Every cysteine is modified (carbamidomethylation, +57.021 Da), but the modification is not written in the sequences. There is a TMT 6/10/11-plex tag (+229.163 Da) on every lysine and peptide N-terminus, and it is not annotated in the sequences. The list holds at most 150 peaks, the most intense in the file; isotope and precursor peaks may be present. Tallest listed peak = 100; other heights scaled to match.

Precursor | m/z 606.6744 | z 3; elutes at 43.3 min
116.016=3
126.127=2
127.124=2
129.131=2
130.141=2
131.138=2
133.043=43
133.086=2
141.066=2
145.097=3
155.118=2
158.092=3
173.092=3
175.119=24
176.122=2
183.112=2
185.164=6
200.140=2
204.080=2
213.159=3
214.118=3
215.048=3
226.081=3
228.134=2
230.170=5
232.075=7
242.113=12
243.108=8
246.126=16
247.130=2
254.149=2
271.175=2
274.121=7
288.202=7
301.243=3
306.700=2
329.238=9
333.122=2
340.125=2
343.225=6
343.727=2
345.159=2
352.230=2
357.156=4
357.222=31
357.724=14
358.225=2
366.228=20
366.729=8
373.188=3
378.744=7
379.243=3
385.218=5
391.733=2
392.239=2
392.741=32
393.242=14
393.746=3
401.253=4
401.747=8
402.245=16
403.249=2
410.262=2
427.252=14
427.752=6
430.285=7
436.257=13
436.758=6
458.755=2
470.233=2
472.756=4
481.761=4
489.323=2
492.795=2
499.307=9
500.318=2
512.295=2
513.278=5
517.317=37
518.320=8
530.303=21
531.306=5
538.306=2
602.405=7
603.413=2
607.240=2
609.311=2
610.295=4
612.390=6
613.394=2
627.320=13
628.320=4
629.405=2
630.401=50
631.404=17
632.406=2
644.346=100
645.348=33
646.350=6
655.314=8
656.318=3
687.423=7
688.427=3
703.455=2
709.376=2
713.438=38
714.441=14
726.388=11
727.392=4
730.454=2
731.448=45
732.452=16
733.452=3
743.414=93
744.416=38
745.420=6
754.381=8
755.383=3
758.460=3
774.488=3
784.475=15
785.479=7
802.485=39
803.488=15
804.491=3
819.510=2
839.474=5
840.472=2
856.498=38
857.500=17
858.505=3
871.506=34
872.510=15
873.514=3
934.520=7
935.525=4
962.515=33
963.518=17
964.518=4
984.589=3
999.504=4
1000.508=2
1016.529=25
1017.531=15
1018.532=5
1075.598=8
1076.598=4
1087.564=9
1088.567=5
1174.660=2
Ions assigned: 175.119 = y1 | 288.202 = y2 | 402.245 = y3 | 530.303 = y4 | 644.346 = y5 | 743.414 = y6 | 856.498 = y7 | 1016.529 = y8 | 1087.564 = y9 | 329.238 = b1 | 430.285 = b2 | 517.317 = b3 | 630.401 = b4 | 731.448 = b5 | 802.485 = b6 | 962.515 = b7 | 1075.598 = b8 | 1174.660 = b9 | 158.092 = y1-NH3 | 271.175 = y2-NH3 | 385.218 = y3-NH3 | 512.295 = y4-H2O | 513.278 = y4-NH3 | 627.320 = y5-NH3 | 726.388 = y6-NH3 | 839.474 = y7-NH3 | 999.504 = y8-NH3 | 499.307 = b3-H2O | 612.390 = b4-H2O | 713.438 = b5-H2O | 784.475 = b6-H2O | 301.243 = a1 | 489.323 = a3 | 602.405 = a4 | 703.455 = a5 | 774.488 = a6 | 934.520 = a7 | 145.097 = TA-CO internal | 173.092 = TA internal | 185.164 = LV-CO internal | 200.140 = NL-CO internal | 204.080 = AC-CO internal | 213.159 = LV internal | 214.118 = VN internal | 228.134 = NL internal | 232.075 = AC internal | 243.108 = NQ internal | 246.126 = CL-CO internal | 274.121 = CL internal | 333.122 = TAC internal | 345.159 = ACL internal | 373.188 = CLV internal | 470.233 = NQNL internal | 133.043 = Imm-C(cam) | 230.170 = intact tag | 126.127 = reporter ion | 127.124 = reporter ion | 129.131 = reporter ion | 130.141 = reporter ion | 131.138 = reporter ion | 176.122 = y1 iso1 | 247.130 = CL-CO internal iso1 | 403.249 = y3 iso1 | 518.320 = b3 iso1 | 531.306 = y4 iso1 | 603.413 = a4 iso1 | 613.394 = b4-H2O iso1 | 628.320 = y5-NH3 iso1 | 631.404 = b4 iso1 | 632.406 = b4 iso2 | 645.348 = y5 iso1 | 646.350 = y5 iso2 | 714.441 = b5-H2O iso1 | 727.392 = y6-NH3 iso1 | 732.452 = b5 iso1 | 733.452 = b5 iso2 | 744.416 = y6 iso1 | 745.420 = y6 iso2 | 785.479 = b6-H2O iso1 | 803.488 = b6 iso1 | 804.491 = b6 iso2 | 840.472 = y7-NH3 iso1 | 857.500 = y7 iso1 | 858.505 = y7 iso2 | 935.525 = a7 iso1 | 963.518 = b7 iso1 | 964.518 = b7 iso2 | 1000.508 = y8-NH3 iso1 | 1017.531 = y8 iso1 | 1018.532 = y8 iso2 | 1076.598 = b8 iso1 | 1088.567 = y9 iso1
Potential peptides:
  VTSLTACLVNQNLR, probability 0.99
Modified residues: only the fixed ones
Elemental formula: C74[13C]4H137N22[15N]O24S
Monoisotopic mass: 1817.0032 Da
Precursor mass error: -1.0 ppm
Backbone bonds with an ion: 13 of 13
Protein: Thy-1 membrane glycoprotein (Thy1, P01831)
Neutral mass: 1817.001 Da
Residues whose order the peaks leave open: none

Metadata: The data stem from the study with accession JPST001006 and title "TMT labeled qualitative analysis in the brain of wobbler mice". The biological source of the sample is Mus musculus. Brain proteins digested, TMT-labelled, pooled, high-pH reversed-phase fractionated; LC-MS/MS on Q Exactive. Conditions of this sample: material: brain; tmt mix: wobbler and wild type; fraction: 5. The protein sample was treated with trypsin for digestion. The mass spectrometer used for acquisition was Q Exactive.